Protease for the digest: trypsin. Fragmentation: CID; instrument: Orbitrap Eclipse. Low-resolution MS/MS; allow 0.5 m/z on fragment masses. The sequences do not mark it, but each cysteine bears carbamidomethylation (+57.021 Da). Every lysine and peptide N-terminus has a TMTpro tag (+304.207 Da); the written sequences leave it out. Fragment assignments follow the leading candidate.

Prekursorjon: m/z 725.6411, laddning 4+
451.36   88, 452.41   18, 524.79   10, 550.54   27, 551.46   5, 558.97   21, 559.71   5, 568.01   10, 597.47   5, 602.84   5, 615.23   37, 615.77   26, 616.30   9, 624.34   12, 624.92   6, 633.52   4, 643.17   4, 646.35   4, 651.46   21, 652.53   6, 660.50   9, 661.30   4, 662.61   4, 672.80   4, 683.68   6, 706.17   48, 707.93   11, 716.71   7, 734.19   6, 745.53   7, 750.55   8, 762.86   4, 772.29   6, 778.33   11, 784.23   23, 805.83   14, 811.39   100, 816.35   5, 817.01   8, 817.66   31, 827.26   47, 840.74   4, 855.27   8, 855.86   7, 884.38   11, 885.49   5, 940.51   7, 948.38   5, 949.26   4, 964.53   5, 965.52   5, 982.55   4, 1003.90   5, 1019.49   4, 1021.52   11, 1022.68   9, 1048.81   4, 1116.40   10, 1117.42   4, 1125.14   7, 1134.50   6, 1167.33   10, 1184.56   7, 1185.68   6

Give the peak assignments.
451.36 → y1
550.54 → y2
651.46 → y3
750.55 → y4
745.53 → y12++
827.26 → y13++
884.38 → b5
1134.50 → b7
568.01 → b7++
624.34 → b8++
706.17 → b9++
762.86 → b11++
1125.14 → b18++
633.52 → y3-H2O
707.93 → y11-H2O++
1116.40 → b7-H2O or b18-H2O++
551.46 → y2 isotope
652.53 → y3 isotope
885.49 → b5 isotope

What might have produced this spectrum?
FADDMYSLYGGNAVVELVTVK
Estimated confidence: 99%
Competing matches: nothing close

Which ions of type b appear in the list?
b5, b7, b8, b9, b11 and b18.

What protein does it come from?
Renin receptor (Atp6ap2, Q9CYN9), residues 248 to 268.